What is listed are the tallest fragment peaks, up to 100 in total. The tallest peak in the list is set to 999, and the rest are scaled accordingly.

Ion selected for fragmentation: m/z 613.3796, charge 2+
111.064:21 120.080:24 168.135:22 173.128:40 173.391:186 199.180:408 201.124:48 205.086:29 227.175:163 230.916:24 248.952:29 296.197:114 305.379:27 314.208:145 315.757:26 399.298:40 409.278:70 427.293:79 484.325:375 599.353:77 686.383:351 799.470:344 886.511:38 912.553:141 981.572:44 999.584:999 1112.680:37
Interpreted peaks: 484.325 = y4, 599.353 = y5, 686.383 = y6, 799.470 = y7, 912.553 = y8, 999.584 = y9, 1112.680 = y10, 227.175 = b2, 314.208 = b3, 427.293 = b4, 981.572 = y9-H2O, 296.197 = b3-H2O, 409.278 = b4-H2O, 199.180 = a2, 399.298 = a4, 173.128 = internal-IS-CO, 201.124 = internal-IS
Likeliest peptide: IISLLSDPVRL, 0.99
PTMs: none
Calculated monoisotopic mass: 1224.7442 Da
Error: +0.4 ppm
Explained intensity: 89%
Bonds covered: 7 of 10
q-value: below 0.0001
Protein match: Dihydrolipoamide acetyltransferase component of pyruvate dehydrogenase complex (pdhC2, A0A0D8FX82)
Protein positions: 409-419
Organism: Ferrimicrobium acidiphilum
Measured neutral mass: 1224.745 Da
Termini: one end was not made by the enzyme
Residues whose order the peaks leave open: P8-L11

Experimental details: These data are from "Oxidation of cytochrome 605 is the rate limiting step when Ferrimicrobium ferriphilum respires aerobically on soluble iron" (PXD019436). The biological source of the sample is Ferrimicrobium acidiphilum DSM 19497. Conditions of this sample: run type: fraction series; strain: DSM 19497; material: cells; fraction: basic reverse phase fraction 04. The peptides come from proteins digested with trypsin. The spectra come from Orbitrap Fusion, and fragmentation was by HCD.